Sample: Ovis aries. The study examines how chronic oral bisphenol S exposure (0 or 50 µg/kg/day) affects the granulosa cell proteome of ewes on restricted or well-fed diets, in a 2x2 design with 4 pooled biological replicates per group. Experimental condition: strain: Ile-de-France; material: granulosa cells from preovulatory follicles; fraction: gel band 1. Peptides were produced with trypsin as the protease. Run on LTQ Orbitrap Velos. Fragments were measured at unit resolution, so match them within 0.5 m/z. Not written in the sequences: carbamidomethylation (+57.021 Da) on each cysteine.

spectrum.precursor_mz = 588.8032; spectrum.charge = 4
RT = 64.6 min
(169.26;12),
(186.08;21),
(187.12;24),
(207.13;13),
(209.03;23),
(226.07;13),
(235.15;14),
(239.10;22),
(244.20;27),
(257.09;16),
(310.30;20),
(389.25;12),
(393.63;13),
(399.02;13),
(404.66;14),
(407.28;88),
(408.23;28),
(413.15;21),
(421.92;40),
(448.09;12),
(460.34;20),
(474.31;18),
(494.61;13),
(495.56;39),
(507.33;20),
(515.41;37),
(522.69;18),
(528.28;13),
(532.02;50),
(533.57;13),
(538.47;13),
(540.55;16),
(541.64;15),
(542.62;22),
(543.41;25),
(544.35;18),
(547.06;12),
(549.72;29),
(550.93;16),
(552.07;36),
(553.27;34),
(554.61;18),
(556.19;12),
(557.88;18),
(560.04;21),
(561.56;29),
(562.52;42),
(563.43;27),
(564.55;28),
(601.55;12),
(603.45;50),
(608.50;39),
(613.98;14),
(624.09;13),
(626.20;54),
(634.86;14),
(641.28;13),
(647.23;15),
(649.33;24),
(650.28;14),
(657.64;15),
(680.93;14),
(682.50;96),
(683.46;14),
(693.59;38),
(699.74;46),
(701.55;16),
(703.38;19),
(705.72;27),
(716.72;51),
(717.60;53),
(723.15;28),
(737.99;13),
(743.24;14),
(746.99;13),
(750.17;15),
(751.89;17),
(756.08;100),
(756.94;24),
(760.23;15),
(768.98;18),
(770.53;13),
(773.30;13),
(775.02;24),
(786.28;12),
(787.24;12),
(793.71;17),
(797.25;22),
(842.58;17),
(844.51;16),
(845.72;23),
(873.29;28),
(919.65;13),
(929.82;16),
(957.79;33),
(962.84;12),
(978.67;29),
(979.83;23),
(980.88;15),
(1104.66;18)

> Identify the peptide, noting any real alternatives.
NAAHTLPHFLGCLERLDYPK [0.99]

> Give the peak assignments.
y2: 244.20
y3: 407.28
y10++: 626.20
y11++: 682.50
y12++: 756.08
y14++: 873.29
y15++: 929.82
y17+++: 699.74
b2: 186.08
b6: 608.50
b8: 842.58
b8++: 421.92
b10++: 552.07
b9++ or b5: 495.56
y3 M+1: 408.23

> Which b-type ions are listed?
b2, b6, b8 and b10.

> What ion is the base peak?
That's y12++ at m/z 756.08, in other words the last 12 residues (FLGCLERLDYPK), charge 2+.

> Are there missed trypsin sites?
Cleavage was missed after R15, for a total of 1.

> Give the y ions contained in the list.
y2, y3, y10, y11, y12, y14, y15 and y17.